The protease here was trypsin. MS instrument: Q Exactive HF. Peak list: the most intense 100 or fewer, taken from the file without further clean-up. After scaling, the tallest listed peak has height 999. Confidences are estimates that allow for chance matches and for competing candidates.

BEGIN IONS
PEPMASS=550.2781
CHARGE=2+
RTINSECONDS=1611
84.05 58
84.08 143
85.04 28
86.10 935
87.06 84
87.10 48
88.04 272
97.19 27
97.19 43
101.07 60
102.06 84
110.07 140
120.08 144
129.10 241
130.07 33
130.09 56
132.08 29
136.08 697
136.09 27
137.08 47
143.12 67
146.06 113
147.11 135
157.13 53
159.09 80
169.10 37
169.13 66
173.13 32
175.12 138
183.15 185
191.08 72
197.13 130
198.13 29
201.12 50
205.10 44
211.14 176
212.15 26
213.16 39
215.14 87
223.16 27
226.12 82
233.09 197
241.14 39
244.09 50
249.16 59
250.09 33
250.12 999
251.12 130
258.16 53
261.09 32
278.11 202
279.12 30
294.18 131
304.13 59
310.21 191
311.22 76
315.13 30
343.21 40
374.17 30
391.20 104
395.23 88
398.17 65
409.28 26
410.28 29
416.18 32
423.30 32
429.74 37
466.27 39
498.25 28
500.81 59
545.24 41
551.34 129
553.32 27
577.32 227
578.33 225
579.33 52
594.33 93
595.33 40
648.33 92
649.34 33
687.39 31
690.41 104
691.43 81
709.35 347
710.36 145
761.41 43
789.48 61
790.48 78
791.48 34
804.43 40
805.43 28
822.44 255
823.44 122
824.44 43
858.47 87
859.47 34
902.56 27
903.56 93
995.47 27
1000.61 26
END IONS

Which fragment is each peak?
250.12,a2
86.10,imm L/I
136.08,imm Y
709.35,y7
88.04,imm D
822.44,y8
129.10,y1-H2O
278.11,b2
710.36,y7 iso1
120.08,imm F
84.08,imm K-NH3
147.11,y1
294.18,y2
251.12,a2 iso1
823.44,y8 iso1
391.20,b3
594.33,y6
395.23,y3
87.06,a1
130.09,y1-NH3
244.09,internal DGA
87.10,imm L/I iso1
137.08,imm Y iso1
824.44,y8 iso2
545.24,b5-H2O
595.33,y6 iso1
804.43,y8-H2O
466.27,y4
261.09,b2-NH3
279.12,b2 iso1
374.17,b3-NH3
315.13,internal DGAA
805.43,y8-H2O iso1

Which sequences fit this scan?
NYLDGAATFK, 99%
Likely co-fragmented peptide: VPLVLPHPAR (2+), giving y1 175.12, b2 197.13, b3 310.21, y3 343.21, b4 409.28, y5 577.32, y6 690.41, y8 902.56